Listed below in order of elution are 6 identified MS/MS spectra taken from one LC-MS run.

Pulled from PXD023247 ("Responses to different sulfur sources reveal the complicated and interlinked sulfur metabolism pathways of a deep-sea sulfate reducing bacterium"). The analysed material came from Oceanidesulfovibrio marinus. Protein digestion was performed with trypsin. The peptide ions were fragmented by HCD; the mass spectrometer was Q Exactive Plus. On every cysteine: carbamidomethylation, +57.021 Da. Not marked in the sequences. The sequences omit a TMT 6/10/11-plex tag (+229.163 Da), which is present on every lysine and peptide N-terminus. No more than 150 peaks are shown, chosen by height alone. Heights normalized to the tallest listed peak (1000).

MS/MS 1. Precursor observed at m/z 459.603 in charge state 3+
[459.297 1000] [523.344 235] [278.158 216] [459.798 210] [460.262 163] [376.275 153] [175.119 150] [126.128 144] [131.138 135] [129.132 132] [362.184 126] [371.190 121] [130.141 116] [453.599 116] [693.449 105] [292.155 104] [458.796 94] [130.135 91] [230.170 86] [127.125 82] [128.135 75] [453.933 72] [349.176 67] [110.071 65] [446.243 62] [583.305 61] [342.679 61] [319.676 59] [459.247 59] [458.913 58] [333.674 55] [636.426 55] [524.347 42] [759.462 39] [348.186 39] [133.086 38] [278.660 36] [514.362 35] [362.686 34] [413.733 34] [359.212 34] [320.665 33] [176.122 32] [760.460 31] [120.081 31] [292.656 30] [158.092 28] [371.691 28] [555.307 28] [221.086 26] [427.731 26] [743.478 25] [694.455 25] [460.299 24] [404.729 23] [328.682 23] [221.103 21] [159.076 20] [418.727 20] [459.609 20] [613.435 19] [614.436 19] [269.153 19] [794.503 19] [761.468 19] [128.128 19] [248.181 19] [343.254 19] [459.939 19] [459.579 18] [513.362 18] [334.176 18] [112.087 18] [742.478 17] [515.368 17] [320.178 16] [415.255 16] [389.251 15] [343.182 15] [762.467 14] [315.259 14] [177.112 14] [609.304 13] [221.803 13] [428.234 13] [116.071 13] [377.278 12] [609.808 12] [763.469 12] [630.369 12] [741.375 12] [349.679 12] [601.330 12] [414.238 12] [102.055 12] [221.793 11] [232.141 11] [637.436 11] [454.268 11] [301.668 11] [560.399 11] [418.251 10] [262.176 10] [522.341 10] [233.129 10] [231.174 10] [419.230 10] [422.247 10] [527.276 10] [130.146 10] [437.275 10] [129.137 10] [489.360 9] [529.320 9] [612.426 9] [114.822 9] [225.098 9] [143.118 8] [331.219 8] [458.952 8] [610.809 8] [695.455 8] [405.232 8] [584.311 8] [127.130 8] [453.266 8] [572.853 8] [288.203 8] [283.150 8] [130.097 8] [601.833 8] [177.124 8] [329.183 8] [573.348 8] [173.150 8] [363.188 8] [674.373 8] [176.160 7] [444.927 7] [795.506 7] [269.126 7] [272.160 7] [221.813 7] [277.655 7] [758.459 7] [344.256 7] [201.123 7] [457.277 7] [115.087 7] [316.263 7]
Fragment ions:
- y1 +K, 376.275
- y2 +F, 523.344
- y2 2+, 262.176
- y3 +L, 636.426
- y4 +G, 693.449
- y5 +T, 794.503
- b1 +E, 359.212
- b2 +S, 446.243
- b3 +H, 583.305
- b3 2+, 292.155
- b4 2+ +T, 342.679
- b5 +G, 741.375
- b5 2+, 371.190
- b6 2+ +L, 427.731
- y6-H2O 2+, 457.277
- b3-H2O 2+, 283.150
- b4-H2O 2+, 333.674
- b5-H2O 2+, 362.184
- b6-H2O 2+, 418.727
- a1, 331.219
- a2, 418.251
- a3, 555.307
- p-H2O 3+, 453.599
- int TG, 159.076
- int SH, 225.098
- int TGL, 272.160
- int TGLF, 419.230
- imm. E, 102.055
- imm. H, 110.071
- imm. F, 120.081
- cleaved tag, 230.170
- tag reporter, 126.128
- tag reporter, 127.125
- tag reporter, 127.130
- tag reporter, 128.128
- tag reporter, 128.135
- tag reporter, 129.132
- tag reporter, 129.137
- tag reporter, 130.135
- tag reporter, 130.141
- tag reporter, 130.146
- tag reporter, 131.138
- cleaved tag isotope, 231.174
- b3 2+ isotope, 292.656
- b4-H2O 2+ isotope, 334.176
- b4 2+ isotope, 343.182
- b5-H2O 2+ isotope, 362.686
- b5-H2O 2+ 2nd isotope, 363.188
- b5 2+ isotope, 371.691
- y1 isotope, 377.278
- b6 2+ isotope, 428.234
- p-H2O 3+ isotope, 453.933
- p-H2O 3+ 2nd isotope, 454.268
- y2 isotope, 524.347
- b3 isotope, 584.311
- y3 isotope, 637.436
- y4 isotope, 694.455
- y4 2nd isotope, 695.455
- y5 isotope, 795.506
Proposed peptide: ESHTGLFK (99%)

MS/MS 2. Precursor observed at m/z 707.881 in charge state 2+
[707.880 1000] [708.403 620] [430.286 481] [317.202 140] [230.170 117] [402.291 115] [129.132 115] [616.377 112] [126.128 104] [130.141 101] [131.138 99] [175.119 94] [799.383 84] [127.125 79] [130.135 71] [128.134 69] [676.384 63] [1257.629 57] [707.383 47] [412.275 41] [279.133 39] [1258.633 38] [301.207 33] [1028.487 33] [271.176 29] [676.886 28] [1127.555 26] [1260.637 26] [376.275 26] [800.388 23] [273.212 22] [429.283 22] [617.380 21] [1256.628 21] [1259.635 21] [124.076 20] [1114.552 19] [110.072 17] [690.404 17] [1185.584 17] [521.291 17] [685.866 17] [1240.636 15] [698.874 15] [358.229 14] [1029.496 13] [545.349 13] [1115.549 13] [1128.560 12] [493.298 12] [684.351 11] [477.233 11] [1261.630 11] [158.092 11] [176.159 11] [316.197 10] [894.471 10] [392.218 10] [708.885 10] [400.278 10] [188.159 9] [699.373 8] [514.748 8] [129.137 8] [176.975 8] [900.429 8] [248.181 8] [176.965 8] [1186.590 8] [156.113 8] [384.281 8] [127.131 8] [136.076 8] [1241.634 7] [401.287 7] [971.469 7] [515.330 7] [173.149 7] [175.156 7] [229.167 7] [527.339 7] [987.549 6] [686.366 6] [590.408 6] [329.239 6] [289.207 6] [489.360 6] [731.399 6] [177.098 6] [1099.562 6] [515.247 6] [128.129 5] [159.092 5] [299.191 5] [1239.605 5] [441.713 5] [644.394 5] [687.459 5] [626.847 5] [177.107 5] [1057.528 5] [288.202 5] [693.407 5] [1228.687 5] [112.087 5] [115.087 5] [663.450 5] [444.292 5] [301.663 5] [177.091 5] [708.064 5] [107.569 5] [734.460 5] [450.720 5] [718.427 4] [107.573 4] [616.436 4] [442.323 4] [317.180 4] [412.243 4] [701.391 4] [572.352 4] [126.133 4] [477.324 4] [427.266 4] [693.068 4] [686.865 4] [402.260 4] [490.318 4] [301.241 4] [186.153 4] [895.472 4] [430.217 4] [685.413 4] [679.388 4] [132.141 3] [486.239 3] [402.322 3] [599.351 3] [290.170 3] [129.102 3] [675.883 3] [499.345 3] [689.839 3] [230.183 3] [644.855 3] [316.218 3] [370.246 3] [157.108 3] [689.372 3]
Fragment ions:
- y1 +R, 175.119
- y2 +L, 288.202
- y4 +GV, 444.292
- y5 +A, 515.330
- y6 +T, 616.377
- y7 +D, 731.399
- y8 +Y, 894.471
- y9 +Y, 1057.528
- y10 +G, 1114.552
- b1 +A, 301.207
- b2 +G, 358.229
- b3 +Y, 521.291
- b4 +Y, 684.351
- b5 +D, 799.383
- b6 +T, 900.429
- b7 +A, 971.469
- b8 +G, 1028.487
- b9 +V, 1127.555
- b10 +L, 1240.636
- y1-H2O, 157.108
- y1-NH3, 158.092
- y2-NH3, 271.176
- y3-NH3, 370.246
- y4-NH3, 427.266
- y6-NH3, 599.351
- a1, 273.212
- a3, 493.298
- a9, 1099.562
- p-H2O 2+, 698.874
- p 2+, 707.880
- imm. R-NH3, 112.087
- imm. Y, 136.076
- cleaved tag, 230.170
- tag reporter, 126.128
- tag reporter, 126.133
- tag reporter, 127.125
- tag reporter, 127.131
- tag reporter, 128.129
- tag reporter, 128.134
- tag reporter, 129.132
- tag reporter, 129.137
- tag reporter, 130.135
- tag reporter, 130.141
- tag reporter, 131.138
- tag reporter isotope, 132.141
- y6 isotope, 617.380
- p-H2O 2+ isotope, 699.373
- b5 isotope, 800.388
- y8 isotope, 895.472
- b8 isotope, 1029.496
- y10 isotope, 1115.549
- b9 isotope, 1128.560
- b10 isotope, 1241.634
Proposed peptide: AGYYDTAGVLR (99%)

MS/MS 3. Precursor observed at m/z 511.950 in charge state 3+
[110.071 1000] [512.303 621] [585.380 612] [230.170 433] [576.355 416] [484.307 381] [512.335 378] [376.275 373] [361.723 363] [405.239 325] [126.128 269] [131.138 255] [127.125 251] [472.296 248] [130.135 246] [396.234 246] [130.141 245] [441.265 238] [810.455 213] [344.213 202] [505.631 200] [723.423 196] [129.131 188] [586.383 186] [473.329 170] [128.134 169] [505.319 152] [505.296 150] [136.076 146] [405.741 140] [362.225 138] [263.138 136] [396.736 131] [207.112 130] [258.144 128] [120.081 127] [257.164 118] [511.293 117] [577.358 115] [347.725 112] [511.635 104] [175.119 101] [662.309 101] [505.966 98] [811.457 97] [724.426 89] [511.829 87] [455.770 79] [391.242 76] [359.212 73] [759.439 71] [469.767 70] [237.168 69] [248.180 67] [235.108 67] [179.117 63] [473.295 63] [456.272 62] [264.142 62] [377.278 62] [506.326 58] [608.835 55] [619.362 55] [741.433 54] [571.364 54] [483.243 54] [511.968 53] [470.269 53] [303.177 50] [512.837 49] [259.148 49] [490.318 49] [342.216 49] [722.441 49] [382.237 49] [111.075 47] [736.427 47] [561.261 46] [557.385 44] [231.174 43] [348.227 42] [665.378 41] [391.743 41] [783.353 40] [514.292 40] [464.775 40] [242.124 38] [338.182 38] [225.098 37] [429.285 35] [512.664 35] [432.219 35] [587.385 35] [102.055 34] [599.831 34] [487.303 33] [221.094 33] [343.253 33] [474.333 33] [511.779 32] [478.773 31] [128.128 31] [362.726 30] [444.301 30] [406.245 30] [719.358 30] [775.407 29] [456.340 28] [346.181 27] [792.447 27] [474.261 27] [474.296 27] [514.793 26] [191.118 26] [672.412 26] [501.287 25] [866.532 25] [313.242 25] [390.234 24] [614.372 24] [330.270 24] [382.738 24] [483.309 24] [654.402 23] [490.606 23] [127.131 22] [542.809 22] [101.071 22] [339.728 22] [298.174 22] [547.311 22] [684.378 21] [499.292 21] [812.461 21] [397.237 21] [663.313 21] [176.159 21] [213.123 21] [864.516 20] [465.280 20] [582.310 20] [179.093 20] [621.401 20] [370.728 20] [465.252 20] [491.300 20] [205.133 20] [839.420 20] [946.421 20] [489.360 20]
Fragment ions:
- y1 +R, 175.119
- y2 +Q, 303.177
- y3 +E, 432.219
- y4 +E, 561.261
- y5 +T, 662.309
- b1 +I, 343.253
- b2 +I, 456.340
- b3 +D, 571.364
- b4 +T, 672.412
- b5 +S, 759.439
- b4-H2O, 654.402
- b5-H2O, 741.433
- imm. Q, 101.071
- imm. E, 102.055
- cleaved tag, 230.170
- tag reporter, 126.128
- tag reporter, 127.125
- tag reporter, 127.131
- tag reporter, 128.128
- tag reporter, 128.134
- tag reporter, 129.131
- tag reporter, 130.135
- tag reporter, 130.141
- tag reporter, 131.138
- cleaved tag isotope, 231.174
- y5 isotope, 663.313
Proposed peptide: IIDTSLTEEQR (90%)
Looks chimeric with: EILHSFAEK (3+), giving y1 376.275, b2 472.296, y2 505.319, y3 576.355, b3 585.380, b4 722.441, y4 723.423, y5 810.455

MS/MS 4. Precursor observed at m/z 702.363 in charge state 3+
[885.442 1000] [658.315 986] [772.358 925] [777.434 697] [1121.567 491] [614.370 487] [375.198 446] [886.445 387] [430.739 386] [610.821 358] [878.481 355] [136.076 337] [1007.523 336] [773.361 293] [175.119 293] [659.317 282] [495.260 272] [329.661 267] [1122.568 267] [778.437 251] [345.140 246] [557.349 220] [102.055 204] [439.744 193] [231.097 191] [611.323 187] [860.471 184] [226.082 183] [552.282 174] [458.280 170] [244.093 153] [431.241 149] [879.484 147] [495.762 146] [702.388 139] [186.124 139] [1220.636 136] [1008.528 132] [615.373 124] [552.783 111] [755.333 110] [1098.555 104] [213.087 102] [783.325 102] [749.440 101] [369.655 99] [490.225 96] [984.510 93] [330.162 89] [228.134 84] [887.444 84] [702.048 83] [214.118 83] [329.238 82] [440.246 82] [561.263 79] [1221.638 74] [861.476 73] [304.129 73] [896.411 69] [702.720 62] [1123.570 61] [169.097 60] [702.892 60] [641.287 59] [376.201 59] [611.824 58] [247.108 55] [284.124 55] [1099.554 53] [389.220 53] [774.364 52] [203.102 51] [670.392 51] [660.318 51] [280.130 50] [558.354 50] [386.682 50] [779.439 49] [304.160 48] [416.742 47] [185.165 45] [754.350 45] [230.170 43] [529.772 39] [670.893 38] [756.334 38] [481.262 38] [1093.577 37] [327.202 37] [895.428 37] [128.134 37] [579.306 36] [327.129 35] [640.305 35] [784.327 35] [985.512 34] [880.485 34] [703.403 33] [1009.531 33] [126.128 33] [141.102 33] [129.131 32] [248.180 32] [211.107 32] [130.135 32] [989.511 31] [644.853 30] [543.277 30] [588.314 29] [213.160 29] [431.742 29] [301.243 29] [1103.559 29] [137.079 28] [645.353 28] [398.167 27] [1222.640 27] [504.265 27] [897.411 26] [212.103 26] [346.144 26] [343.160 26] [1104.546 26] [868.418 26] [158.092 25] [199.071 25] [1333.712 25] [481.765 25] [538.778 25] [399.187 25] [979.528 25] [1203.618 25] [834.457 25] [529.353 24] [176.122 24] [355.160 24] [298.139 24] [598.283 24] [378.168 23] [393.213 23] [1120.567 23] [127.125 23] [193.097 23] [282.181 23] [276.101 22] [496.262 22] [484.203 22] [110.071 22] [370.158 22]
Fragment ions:
- y1 +R, 175.119
- y2 +E, 304.160
- y3 +A, 375.198
- y4 +D, 490.225
- y5 +A, 561.263
- y6 +P, 658.315
- y6 2+, 329.661
- y7 +N, 772.358
- y7 2+, 386.682
- y8 +I, 885.442
- y9 +V, 984.510
- y10 +N, 1098.555
- b1 +V, 329.238
- b2 +E, 458.280
- b3 +V, 557.349
- b4 +G, 614.370
- b5 +Y, 777.434
- b6 +T, 878.481
- b7 +E, 1007.523
- b8 +N, 1121.567
- b9 +V, 1220.636
- b10 +I, 1333.712
- y1-NH3, 158.092
- y6-H2O, 640.305
- y6-NH3, 641.287
- y7-H2O, 754.350
- y7-NH3, 755.333
- y7-NH3 2+, 378.168
- y8-NH3, 868.418
- b6-H2O, 860.471
- b7-H2O, 989.511
- b8-H2O, 1103.559
- b8-NH3, 1104.546
- b9-NH3, 1203.618
- a1, 301.243
- a3, 529.353
- a5, 749.440
- a7, 979.528
- a8, 1093.577
- int PA-CO, 141.102
- int PA, 169.097
- int VI-CO, 185.165
- int NV-CO, 186.124
- int TE-CO, 203.102
- int NP, 212.103
- int TE-H2O, 213.087
- int VI, 213.160
- int NV, 214.118
- int EN-H2O, 226.082
- int IN, 228.134
- int TE, 231.097
- int EN, 244.093
- int PAD, 284.124
- int TEN-H2O, 327.129
- int NVI, 327.202
- int ENV, 343.160
- int TEN, 345.140
- int PADA, 355.160
- int NPAD, 398.167
- int PADAE, 484.203
- imm. E, 102.055
- imm. Y, 136.076
- cleaved tag, 230.170
- tag reporter, 126.128
- tag reporter, 127.125
- tag reporter, 128.134
- tag reporter, 129.131
- tag reporter, 130.135
- imm. Y isotope, 137.079
- y1 isotope, 176.122
- y6 2+ isotope, 330.162
- int TEN isotope, 346.144
- y3 isotope, 376.201
- b3 isotope, 558.354
- b4 isotope, 615.373
- y6 isotope, 659.317
- y6 2nd isotope, 660.318
- y7-NH3 isotope, 756.334
- y7 isotope, 773.361
- y7 2nd isotope, 774.364
- b5 isotope, 778.437
- b5 2nd isotope, 779.439
- b6-H2O isotope, 861.476
- b6 isotope, 879.484
- b6 2nd isotope, 880.485
- y8 isotope, 886.445
- y8 2nd isotope, 887.444
- y9 isotope, 985.512
- b7 isotope, 1008.528
- b7 2nd isotope, 1009.531
- y10 isotope, 1099.554
- b8 isotope, 1122.568
- b8 2nd isotope, 1123.570
- b9 isotope, 1221.638
- b9 2nd isotope, 1222.640
Proposed peptide: VEVGYTENVINPADAER (99%)

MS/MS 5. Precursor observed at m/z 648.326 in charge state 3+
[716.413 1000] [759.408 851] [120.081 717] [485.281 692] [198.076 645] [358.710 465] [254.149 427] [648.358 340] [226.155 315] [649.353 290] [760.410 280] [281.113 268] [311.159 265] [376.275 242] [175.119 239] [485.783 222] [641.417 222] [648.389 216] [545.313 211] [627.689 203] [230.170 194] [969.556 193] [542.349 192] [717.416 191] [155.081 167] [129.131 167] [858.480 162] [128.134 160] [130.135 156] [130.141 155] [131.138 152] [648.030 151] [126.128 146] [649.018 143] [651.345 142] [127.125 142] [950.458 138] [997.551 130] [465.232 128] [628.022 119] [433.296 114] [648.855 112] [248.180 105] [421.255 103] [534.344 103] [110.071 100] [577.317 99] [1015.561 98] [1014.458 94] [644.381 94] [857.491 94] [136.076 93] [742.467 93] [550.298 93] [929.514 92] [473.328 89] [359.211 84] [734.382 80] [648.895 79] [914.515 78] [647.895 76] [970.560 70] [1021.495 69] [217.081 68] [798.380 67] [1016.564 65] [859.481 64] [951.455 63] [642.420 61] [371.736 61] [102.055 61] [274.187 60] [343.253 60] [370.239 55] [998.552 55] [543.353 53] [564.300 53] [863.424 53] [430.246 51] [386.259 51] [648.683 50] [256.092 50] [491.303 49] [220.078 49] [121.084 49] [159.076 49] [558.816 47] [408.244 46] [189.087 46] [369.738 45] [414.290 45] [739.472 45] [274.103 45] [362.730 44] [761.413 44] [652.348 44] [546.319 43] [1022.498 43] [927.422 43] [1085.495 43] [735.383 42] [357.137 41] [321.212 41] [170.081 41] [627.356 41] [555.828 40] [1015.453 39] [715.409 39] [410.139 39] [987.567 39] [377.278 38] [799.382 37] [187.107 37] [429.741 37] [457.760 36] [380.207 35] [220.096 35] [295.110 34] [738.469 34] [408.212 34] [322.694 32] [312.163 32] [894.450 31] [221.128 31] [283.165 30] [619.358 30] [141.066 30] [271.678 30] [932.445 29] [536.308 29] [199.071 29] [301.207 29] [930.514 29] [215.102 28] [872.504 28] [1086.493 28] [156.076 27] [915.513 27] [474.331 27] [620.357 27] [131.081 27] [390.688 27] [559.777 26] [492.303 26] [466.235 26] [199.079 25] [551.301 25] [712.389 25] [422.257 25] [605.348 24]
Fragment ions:
- y1 +R, 175.119
- y2 +V, 274.187
- y3 +F, 421.255
- y4 +E, 550.298
- y5 +T, 651.345
- y6 +M(+15.99), 798.380
- y7 +E, 927.422
- y8 +S, 1014.458
- y9 +A, 1085.495
- b1 +I, 343.253
- b3 +SD, 545.313
- b4 +V, 644.381
- b5 +D, 759.408
- b6 +V, 858.480
- b7 +A, 929.514
- y6-CH4SO, 734.382
- y6-H2O 2+, 390.688
- y7-CH4SO, 863.424
- y8-CH4SO, 950.458
- y9-CH4SO, 1021.495
- imm. E, 102.055
- imm. F, 120.081
- cleaved tag, 230.170
- tag reporter, 126.128
- tag reporter, 127.125
- tag reporter, 128.134
- tag reporter, 129.131
- tag reporter, 130.135
- tag reporter, 130.141
- tag reporter, 131.138
- imm. F isotope, 121.084
- y3 isotope, 422.257
- b3 isotope, 546.319
- y4 isotope, 551.301
- y5 isotope, 652.348
- y6-CH4SO isotope, 735.383
- b5 isotope, 760.410
- b5 2nd isotope, 761.413
- y6 isotope, 799.382
- b6 isotope, 859.481
- b7 isotope, 930.514
- y8-CH4SO isotope, 951.455
- y8 isotope, 1015.453
- y9-CH4SO isotope, 1022.498
- y9 isotope, 1086.493
Proposed peptide: ISDVDVASEM(+15.99)TEFVR (99%)

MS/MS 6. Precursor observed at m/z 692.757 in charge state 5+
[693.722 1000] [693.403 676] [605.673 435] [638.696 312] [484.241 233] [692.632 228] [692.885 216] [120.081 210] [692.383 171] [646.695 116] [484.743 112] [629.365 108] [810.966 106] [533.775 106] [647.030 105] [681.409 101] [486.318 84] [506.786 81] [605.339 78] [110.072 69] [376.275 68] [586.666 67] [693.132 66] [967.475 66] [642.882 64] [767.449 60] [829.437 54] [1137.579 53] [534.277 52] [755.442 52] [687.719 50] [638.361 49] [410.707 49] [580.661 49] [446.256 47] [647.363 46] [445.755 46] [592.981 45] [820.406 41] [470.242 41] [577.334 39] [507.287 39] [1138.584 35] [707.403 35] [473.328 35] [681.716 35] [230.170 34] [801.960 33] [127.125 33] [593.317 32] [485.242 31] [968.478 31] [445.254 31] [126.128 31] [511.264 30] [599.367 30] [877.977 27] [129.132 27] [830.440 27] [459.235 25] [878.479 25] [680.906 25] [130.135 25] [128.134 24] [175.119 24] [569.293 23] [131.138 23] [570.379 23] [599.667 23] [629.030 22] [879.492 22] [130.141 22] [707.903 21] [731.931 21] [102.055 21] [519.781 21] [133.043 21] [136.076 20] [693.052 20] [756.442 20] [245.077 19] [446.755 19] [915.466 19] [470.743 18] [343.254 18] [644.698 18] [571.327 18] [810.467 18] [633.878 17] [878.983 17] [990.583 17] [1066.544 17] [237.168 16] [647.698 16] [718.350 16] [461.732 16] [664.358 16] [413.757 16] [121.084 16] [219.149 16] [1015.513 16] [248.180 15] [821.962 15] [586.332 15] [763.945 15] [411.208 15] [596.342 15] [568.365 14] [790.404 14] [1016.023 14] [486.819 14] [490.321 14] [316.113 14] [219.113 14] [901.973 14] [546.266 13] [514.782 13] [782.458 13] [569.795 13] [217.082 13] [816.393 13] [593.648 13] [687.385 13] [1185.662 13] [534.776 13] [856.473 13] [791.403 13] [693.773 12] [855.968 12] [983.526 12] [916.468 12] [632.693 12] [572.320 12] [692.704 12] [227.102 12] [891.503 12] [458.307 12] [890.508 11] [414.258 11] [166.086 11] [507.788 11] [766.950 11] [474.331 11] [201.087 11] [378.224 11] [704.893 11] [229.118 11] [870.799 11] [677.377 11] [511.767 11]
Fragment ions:
- y1 +R, 175.119
- y4 +AIV, 458.307
- y7 +PAE, 755.442
- y7 2+, 378.224
- y8 +C, 915.466
- b5 2+, 486.318
- b7 2+ +PE, 599.367
- b8 2+ +S, 642.882
- b9 2+ +E, 707.403
- b10 2+ +L, 763.945
- b8-H2O 2+, 633.878
- imm. E, 102.055
- imm. C(cam), 133.043
- cleaved tag, 230.170
- tag reporter, 126.128
- tag reporter, 127.125
- tag reporter, 128.134
- tag reporter, 129.132
- tag reporter, 130.135
- tag reporter, 130.141
- tag reporter, 131.138
- b5 2+ isotope, 486.819
- b9 2+ isotope, 707.903
- y7 isotope, 756.442
- y8 isotope, 916.468
Proposed peptide: AVVKDPESELDCVDEAIDTCPAEAIVR (90%)